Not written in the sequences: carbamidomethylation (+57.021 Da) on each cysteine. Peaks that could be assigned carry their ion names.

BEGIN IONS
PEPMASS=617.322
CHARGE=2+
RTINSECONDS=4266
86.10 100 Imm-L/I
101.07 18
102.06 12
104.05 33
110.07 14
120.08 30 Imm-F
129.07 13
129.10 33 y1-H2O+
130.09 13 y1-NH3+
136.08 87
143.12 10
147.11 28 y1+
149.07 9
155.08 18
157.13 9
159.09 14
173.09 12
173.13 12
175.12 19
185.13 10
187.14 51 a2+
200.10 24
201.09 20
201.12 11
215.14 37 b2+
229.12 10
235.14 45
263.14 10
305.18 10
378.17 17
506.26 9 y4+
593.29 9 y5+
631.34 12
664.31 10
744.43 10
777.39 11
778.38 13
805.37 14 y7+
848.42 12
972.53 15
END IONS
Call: TLITPDSPFDK 99%
PTMs: none
Elemental formula: C56H88N12O19
Calculated monoisotopic mass: 1232.6289 Da
Intensity explained: 38%
Backbone bonds with an ion: 5 of 10
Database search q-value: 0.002
Observed mass: 1232.629 Da
Stretches of unproven order: T1-L2, I3-T4, P5-D6, P8-D10
Probably mixed in: YVDLIVNDGVK, 2+, precursor 617.84. Ions: b2+ at 263.14, b3+ at 378.17, y6+ at 631.34, y7+ at 744.43, y9+ at 972.53

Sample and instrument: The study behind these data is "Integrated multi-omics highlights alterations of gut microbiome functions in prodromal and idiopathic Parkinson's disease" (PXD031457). Recorded for this sample: organism: human gut metagenome; material: feces. Digestion was done with trypsin. Spectra were acquired on Q Exactive HF.